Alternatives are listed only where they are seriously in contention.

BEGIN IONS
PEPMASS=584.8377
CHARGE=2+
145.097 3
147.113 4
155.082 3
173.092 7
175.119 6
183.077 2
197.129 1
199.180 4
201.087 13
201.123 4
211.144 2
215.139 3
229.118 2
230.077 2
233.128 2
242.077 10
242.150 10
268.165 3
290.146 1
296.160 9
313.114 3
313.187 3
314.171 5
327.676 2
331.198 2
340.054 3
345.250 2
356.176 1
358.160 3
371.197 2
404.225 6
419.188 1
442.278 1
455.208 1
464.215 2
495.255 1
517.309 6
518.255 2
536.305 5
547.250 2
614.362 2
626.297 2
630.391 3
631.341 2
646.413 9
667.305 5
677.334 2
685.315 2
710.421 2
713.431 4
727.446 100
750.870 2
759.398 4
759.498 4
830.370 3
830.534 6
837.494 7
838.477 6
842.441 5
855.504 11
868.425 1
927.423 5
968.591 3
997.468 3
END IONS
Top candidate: EALQPLLTQR
Reliability: very high
PTMs: none; Theoretical neutral mass: 1167.6612 Da; Error: -0.3 ppm; Explained intensity: 61%; Protein match: Dedicator of cytokinesis protein 6 (Dock6, Q8VDR9); Organism: Mus musculus; Measured neutral mass: 1167.661 Da; Order not shown by the fragments: E1-A2, T8-Q9
Fragment annotation: a2 173.092; y1 175.119; b2-H2O 183.077; int. LT-H2O 197.129; b2 201.087; int. PL 211.144; int. LT 215.139; int. LQ 242.150; b3-H2O 296.160; int. ALQ 313.187; b3 314.171; y3 404.225; y4 517.309; y5 630.391; y6-NH3 710.421; y6 727.446; y7-H2O 837.494; y7-NH3 838.477; y7 855.504; y8 968.591

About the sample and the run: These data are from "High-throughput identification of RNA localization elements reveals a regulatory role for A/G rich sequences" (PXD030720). The biological material was derived from Mus musculus. Recorded for this sample: material: RNA pull-down eluate from differentiated neuronal cell lysate; extract: desthiobiotinylated RNA affinity purification. The protease here was trypsin. Spectra were acquired on Q Exactive HF. Charge deconvolution was applied to those fragments whose charge was readable.